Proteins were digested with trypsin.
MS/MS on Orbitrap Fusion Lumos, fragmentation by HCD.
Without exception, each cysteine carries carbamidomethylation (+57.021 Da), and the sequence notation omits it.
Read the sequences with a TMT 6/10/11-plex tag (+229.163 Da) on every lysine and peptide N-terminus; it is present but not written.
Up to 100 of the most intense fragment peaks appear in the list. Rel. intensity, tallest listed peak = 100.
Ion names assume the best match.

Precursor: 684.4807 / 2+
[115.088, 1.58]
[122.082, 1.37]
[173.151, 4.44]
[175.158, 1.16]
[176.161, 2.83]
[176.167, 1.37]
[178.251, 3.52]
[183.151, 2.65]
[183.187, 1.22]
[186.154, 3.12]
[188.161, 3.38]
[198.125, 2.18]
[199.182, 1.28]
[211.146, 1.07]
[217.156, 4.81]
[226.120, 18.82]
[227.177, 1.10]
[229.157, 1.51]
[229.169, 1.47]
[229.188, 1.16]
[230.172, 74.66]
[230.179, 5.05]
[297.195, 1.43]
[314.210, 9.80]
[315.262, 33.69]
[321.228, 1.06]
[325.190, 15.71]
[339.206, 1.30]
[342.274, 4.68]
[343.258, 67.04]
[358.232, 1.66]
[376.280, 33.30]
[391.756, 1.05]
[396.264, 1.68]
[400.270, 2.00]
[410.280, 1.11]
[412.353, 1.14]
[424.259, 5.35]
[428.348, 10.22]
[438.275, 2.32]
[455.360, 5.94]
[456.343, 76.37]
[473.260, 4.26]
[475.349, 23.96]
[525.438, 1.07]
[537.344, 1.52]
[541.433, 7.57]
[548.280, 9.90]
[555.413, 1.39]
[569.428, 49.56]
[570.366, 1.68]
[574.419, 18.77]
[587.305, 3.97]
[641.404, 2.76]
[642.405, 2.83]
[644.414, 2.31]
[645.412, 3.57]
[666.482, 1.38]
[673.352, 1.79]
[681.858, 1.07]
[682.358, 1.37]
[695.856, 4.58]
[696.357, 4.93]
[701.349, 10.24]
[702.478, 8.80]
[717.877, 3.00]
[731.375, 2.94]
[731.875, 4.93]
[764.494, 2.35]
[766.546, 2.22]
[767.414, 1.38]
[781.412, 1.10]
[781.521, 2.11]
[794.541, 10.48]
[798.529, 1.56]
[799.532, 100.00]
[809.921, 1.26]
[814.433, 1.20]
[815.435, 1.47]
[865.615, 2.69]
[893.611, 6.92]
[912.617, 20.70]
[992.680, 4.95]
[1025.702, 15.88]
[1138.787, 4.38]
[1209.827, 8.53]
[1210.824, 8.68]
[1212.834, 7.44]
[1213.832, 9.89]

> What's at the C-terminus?
Lysine, written K.

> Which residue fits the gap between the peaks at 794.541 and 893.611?
Taking the difference yields 99.070, in agreement with valine (V), residue mass 99.068.

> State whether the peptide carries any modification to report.
No, there is none to report.

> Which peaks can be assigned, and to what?
| m/z | ion |
|---|---|
| 376.280 | y1 |
| 475.349 | y2 |
| 574.419 | y3 |
| 702.478 | y4 |
| 799.532 | y5 |
| 400.270 | y5^2 |
| 912.617 | y6 |
| 1025.702 | y7 |
| 343.258 | b1 |
| 456.343 | b2 |
| 569.428 | b3 |
| 666.482 | b4 |
| 794.541 | b5 |
| 893.611 | b6 |
| 992.680 | b7 |
| 391.756 | y5-NH3^2 |
| 315.262 | a1 |
| 428.348 | a2 |
| 541.433 | a3 |
| 766.546 | a5 |
| 865.615 | a6 |
| 183.151 | LP-CO internal |
| 198.125 | PQ-CO internal |
| 199.182 | IL-CO internal |
| 211.146 | LP internal |
| 226.120 | PQ internal |
| 227.177 | IL internal |
| 325.190 | PQV internal |
| 339.206 | LPQ internal |
| 424.259 | PQVV internal |
| 438.275 | LPQV internal |
| 230.172 | whole tag |

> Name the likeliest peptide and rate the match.
IILPQVVK
ID confidence: 0.99

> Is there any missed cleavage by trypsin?
Zero.

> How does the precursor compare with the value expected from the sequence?
Calculated m/z: 684.4732; error: +11.0 ppm.

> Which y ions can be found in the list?
y1, y2, y3, y4, y5, y6 and y7.